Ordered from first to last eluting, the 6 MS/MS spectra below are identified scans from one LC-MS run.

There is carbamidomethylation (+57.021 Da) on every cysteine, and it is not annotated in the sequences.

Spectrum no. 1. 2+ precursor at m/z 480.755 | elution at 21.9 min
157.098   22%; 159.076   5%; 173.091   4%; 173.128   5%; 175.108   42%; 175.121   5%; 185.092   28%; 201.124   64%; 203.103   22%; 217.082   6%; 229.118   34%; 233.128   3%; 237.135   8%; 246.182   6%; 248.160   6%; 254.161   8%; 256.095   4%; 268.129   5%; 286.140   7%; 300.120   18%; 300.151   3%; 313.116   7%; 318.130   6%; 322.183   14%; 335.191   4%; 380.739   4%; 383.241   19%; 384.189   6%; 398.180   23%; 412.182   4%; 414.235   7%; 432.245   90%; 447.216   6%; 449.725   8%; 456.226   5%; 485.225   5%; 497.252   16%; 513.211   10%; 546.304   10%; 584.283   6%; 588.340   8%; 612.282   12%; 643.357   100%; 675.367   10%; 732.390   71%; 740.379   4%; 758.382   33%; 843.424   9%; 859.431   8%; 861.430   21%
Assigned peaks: 432.245 is y4, 732.390 is y8, 201.124 is a2, 229.118 is b2, 185.092 is internal PS, 157.098 is internal GV, 861.430 is y9, 675.367 is y7, 843.424 is y9-H2O, 588.340 is y6, 286.140 is b3, 414.235 is y4-H2O, 248.160 is y2, 268.129 is b3-H2O, 412.182 is b5-H2O, 335.191 is y3
Leading candidate: VEGSGVPSTK, probability 99%
Calculated monoisotopic mass: 959.4924 Da | Cleavages seen: 7 of 9 | Protein match: Imidazoleglycerol-phosphate dehydratase (hisB, O66455) | Species: Aquifex aeolicus | Residues whose order the peaks leave open: G5-V6, T9-K10
Probable co-eluting peptide: TTDPYHVK [z=2] - 203.103 is b2, 246.182 is y2, 318.130 is b3, 383.241 is y3, 546.304 is y4, 643.357 is y5, 758.382 is y6, 859.431 is y7

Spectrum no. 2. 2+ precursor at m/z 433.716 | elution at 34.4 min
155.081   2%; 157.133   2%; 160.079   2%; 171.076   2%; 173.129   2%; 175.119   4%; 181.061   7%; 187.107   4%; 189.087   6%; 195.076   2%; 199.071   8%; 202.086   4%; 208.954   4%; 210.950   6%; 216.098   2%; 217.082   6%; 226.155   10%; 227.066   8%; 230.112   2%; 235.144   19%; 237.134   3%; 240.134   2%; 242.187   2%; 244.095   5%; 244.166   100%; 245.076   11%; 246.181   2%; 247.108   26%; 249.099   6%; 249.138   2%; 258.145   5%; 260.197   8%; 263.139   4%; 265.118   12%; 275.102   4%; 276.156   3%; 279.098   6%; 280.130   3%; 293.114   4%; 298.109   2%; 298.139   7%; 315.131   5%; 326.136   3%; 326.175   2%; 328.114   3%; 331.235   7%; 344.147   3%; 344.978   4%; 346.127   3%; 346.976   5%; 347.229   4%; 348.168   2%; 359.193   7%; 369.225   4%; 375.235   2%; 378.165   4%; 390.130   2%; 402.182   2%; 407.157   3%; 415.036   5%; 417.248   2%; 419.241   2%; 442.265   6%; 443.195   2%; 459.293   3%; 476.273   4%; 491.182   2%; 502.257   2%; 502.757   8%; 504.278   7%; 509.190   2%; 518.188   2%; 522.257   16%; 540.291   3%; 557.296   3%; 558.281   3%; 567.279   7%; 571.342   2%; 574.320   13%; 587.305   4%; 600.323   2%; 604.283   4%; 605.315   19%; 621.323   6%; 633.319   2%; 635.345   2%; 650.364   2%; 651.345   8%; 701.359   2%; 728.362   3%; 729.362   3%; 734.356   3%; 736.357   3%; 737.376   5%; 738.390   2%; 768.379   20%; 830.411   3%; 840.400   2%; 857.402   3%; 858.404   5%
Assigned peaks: 574.320 is y5, 265.118 is a2, 260.197 is y2, 331.235 is y3, 442.265 is y4-NH3, 293.114 is b2, 275.102 is b2-H2O, 557.296 is y5-NH3, 459.293 is y4, 390.130 is b3-H2O, 518.188 is b4-H2O, 242.187 is y2-H2O
Leading candidate: EYDQALK, probability 90%
Calculated monoisotopic mass: 865.4181 Da | Cleavages seen: 4 of 6 | Protein match: Uncharacterized protein (aq_809, O66992) | Species: Aquifex aeolicus | Residues whose order the peaks leave open: E1-Y2, L6-K7
Probable co-eluting peptide: EDVYDPK [z=2] - 244.166 is y2, 245.076 is b2, 344.147 is b3, 359.193 is y3, 522.257 is y4, 621.323 is y5, 736.357 is y6

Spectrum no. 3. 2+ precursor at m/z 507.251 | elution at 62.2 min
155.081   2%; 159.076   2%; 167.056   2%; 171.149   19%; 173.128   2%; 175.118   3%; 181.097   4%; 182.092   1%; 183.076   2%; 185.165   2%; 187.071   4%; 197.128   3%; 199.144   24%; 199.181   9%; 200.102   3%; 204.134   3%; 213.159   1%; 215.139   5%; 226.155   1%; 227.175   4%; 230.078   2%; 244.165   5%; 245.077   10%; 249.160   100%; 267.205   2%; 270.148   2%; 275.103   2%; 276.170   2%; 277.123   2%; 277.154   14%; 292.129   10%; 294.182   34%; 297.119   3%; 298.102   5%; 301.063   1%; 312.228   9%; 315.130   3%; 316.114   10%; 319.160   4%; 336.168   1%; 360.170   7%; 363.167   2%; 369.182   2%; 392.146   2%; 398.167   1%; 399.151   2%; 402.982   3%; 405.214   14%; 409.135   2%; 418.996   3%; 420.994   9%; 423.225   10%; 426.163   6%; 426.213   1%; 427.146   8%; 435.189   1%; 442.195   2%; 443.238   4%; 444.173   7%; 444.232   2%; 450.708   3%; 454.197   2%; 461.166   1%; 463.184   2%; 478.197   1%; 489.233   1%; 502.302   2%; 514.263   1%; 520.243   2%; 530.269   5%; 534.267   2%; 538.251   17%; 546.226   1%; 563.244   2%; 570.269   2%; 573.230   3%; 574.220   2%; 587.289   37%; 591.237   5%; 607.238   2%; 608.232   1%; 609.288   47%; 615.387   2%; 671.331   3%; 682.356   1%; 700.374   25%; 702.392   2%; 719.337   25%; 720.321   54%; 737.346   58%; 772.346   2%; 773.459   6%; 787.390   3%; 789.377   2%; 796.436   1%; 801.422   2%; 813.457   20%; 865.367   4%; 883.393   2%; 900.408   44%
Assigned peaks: 249.160 is a2, 737.346 is y6, 720.321 is b6, 609.288 is y5, 900.408 is y7, 294.182 is y2, 719.337 is y6-H2O, 538.251 is y4, 405.214 is b3, 277.154 is b2, 423.225 is y3, 316.114 is internal ADE, 292.129 is internal YQ, 245.077 is internal DE, 444.173 is internal QADE, 360.170 is y6-H2O++, 298.102 is internal ADE-H2O, 187.071 is internal AD, 200.102 is internal QA, 315.130 is internal QAD, 450.708 is y7++, 276.170 is y2-H2O, 442.195 is y7-NH3++, 392.146 is internal DEF, 463.184 is internal ADEF, 159.076 is internal AD-CO, 363.167 is internal YQA, 520.243 is y4-H2O, 478.197 is internal YQAD
Leading candidate: LYQADEFK, probability 99%
Calculated monoisotopic mass: 1012.4866 Da | Cleavages seen: 6 of 7 | Protein match: DUF302 domain-containing protein (aq_598, O66857) | Species: Aquifex aeolicus | Residues whose order the peaks leave open: F7-K8

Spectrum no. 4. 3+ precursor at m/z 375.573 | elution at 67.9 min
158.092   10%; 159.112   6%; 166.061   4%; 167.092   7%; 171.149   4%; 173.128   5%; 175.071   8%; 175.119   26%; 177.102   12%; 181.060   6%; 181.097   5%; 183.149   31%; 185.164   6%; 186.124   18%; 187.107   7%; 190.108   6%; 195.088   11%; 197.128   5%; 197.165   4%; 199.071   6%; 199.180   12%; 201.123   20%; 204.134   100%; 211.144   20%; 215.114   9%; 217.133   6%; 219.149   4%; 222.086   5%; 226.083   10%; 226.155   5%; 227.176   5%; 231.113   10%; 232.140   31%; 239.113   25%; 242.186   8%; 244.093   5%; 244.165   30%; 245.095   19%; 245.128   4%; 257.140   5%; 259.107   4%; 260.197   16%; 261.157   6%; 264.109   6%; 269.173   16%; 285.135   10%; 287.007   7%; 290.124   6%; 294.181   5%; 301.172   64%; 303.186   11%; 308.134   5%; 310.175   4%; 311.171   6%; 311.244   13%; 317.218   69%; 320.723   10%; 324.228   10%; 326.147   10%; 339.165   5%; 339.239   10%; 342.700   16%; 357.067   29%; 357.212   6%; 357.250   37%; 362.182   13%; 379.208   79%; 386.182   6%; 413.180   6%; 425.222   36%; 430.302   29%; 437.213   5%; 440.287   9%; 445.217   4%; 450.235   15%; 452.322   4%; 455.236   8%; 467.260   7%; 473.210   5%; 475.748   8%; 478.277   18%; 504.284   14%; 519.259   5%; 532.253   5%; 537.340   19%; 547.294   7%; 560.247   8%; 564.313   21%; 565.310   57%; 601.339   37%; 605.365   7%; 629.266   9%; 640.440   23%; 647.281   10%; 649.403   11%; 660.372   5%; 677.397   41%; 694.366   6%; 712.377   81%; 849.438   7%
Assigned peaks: 204.134 is y2, 317.218 is y3, 677.397 is b6-H2O, 430.302 is y4, 640.440 is y6, 564.313 is b5-H2O, 186.124 is y2-H2O, 320.723 is y6++, 324.228 is internal PII, 226.083 is b2-H2O, 339.239 is internal LKP, 187.107 is y2-NH3, 467.260 is b4-H2O, 159.112 is y3++, 244.093 is b2, 339.165 is b3-H2O, 452.322 is internal LKPI
Leading candidate: ENLKPIIIGK, probability 99%
Calculated monoisotopic mass: 1123.6965 Da | Cleavages seen: 5 of 9 | Protein match: GTPase Era (era, O67800) | Species: Aquifex aeolicus | Residues whose order the peaks leave open: E1-N2, L3-K4, P5-I6, G9-K10

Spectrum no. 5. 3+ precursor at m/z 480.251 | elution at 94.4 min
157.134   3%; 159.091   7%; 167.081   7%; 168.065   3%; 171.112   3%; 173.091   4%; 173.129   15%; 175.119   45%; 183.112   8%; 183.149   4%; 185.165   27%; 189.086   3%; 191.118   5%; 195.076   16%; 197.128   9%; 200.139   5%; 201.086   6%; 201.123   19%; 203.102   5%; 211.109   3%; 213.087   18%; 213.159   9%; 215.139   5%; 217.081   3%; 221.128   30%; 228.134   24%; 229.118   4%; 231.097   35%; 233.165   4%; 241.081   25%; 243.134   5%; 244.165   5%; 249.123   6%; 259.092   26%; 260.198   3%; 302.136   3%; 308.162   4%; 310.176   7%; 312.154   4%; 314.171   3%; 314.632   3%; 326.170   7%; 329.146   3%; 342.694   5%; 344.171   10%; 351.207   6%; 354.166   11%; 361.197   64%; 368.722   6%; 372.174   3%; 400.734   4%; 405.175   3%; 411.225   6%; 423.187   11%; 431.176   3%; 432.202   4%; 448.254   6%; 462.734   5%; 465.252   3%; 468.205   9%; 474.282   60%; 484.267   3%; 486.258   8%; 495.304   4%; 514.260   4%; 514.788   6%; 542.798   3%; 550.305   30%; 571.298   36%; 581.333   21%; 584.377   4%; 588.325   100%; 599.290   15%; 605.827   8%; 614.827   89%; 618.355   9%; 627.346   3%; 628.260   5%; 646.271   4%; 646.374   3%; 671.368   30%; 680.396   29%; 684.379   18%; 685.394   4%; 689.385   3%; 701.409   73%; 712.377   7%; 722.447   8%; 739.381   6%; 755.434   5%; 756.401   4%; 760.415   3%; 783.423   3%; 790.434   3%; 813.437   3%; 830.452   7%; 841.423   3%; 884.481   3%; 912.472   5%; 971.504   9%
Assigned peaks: 231.097 is b2, 680.396 is y6, 581.333 is y5, 213.087 is b2-H2O, 310.176 is y2, 411.225 is y3, 203.102 is a2, 628.260 is b6-H2O, 646.271 is b6, 431.176 is b4, 302.136 is b3
Leading candidate: TEAEQSIVGLTYK, probability 90%
Calculated monoisotopic mass: 1437.7351 Da | Cleavages seen: 8 of 12 | Protein match: Rhodanese domain-containing protein (aq_1599, O67534) | Species: Aquifex aeolicus | Residues whose order the peaks leave open: T1-E2, Q5-S6, G9-L10, Y12-K13

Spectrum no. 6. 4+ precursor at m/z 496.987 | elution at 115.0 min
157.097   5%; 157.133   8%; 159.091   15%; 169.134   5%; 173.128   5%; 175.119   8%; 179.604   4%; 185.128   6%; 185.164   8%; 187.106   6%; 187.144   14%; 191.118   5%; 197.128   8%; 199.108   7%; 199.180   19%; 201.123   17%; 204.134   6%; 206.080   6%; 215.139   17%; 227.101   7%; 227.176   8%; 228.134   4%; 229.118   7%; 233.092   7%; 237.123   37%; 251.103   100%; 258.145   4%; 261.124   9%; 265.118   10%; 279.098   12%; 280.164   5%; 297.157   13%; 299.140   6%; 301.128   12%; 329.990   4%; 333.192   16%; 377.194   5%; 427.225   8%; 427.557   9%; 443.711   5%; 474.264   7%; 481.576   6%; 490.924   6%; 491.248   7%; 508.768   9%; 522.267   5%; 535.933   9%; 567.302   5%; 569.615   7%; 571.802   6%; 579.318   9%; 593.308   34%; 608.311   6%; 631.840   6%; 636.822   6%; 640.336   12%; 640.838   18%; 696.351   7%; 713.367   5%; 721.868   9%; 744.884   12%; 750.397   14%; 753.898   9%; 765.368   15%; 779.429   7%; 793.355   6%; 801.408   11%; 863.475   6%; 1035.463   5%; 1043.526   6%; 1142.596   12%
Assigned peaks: 251.103 is a2, 593.308 is y4, 640.838 is y10++ iso1, 333.192 is y2, 159.091 is immonium W, 297.157 is y4++, 640.336 is y10++, 279.098 is b2, 1142.596 is y9, 801.408 is y6, 535.933 is y12+++, 427.557 is y10+++ iso1, 721.868 is y11++, 427.225 is y10+++, 569.615 is y13+++, 1043.526 is y8, 481.576 is y11+++, 571.802 is y9++, 522.267 is y8++
Leading candidate: DYTYYHVEIAHPYWK, probability 99%
Calculated monoisotopic mass: 1983.9155 Da | Cleavages seen: 9 of 14 | Protein match: Processing protease (mpp, O67308) | Species: Aquifex aeolicus | Residues whose order the peaks leave open: D1-Y2, E8-I9, A10-H11, P12-Y13, W14-K15

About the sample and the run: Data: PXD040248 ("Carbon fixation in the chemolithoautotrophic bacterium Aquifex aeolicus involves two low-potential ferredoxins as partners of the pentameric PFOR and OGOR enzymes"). Biological source: Aquifex aeolicus. Digestion was done with trypsin. The peptide ions were fragmented by HCD; the mass spectrometer was Q Exactive.